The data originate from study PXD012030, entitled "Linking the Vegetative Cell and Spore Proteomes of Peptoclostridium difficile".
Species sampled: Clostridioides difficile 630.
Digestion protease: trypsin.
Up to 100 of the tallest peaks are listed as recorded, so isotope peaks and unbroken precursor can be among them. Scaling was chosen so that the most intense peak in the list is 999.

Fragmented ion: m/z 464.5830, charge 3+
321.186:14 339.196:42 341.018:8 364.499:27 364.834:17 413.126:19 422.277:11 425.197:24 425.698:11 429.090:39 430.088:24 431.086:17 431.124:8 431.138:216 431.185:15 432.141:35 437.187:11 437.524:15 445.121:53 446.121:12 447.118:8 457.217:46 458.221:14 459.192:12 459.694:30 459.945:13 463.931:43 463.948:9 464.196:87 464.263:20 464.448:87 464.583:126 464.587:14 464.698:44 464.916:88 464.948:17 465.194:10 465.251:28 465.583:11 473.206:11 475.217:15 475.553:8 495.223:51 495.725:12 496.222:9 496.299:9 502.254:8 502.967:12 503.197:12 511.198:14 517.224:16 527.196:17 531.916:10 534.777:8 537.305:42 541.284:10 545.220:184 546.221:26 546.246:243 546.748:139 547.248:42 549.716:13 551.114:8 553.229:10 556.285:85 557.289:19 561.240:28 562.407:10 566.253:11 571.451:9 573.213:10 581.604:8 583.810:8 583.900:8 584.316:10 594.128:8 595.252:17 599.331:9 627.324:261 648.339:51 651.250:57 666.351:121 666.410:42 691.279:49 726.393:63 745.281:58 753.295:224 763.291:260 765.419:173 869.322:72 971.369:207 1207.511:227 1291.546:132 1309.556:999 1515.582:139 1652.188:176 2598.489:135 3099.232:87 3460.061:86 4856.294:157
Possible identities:
* RQGDVAVEDFKK | 0.99
PTMs: none | Elemental formula: C60H98N18O20 | Precursor error: +4.8 ppm | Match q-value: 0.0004 | Protein: Glutamate--tRNA ligase (gltX, Q18CD6) | Order taken from the database: R1-D4, F10-K12
Annotated peaks: 627.324 -> b6+ | 765.419 -> y6+ | 464.583 -> prec+++ | 666.351 -> y5+ | 464.916 -> prec+++ isotope | 556.285 -> b5+ | 726.393 -> b7+ | 648.339 -> y5-H2O+ | 457.217 -> b4+ | 537.305 -> y4+ | 465.251 -> prec+++ 2nd isotope | 557.289 -> b5+ isotope | 458.221 -> b4+ isotope | 422.277 -> y3+ | 465.583 -> prec+++ 3rd isotope | 599.331 -> a6+